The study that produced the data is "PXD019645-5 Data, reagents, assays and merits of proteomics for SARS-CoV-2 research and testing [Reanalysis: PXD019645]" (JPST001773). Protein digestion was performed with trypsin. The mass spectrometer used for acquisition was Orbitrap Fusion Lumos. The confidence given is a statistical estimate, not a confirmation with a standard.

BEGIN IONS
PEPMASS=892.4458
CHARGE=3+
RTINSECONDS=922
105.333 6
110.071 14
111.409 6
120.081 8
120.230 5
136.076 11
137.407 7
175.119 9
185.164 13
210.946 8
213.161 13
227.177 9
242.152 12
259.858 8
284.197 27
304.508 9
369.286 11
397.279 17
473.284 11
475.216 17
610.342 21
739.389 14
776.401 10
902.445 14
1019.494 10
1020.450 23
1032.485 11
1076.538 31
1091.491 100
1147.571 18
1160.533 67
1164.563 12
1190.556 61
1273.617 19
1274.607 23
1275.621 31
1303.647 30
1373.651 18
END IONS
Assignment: RDGFVMGEGAAVLVLEEYEHAVQR - 0.99
Modifications: none
Chemical formula: C117H183N33O37S
Theoretical neutral mass: 2674.3173 Da
Matched peaks:
175.119  y1
473.284  y4
610.342  y5
739.389  y6
902.445  y7
1160.533  y9
1273.617  y10
475.216  b9++
1020.450  b10
1091.491  b11
1190.556  b12
1303.647  b13
185.164  int(VL-CO)
213.161  int(VL)
242.152  int(AAV)
284.197  int(AVL)
110.071  Imm-H
120.081  Imm-F
136.076  Imm-Y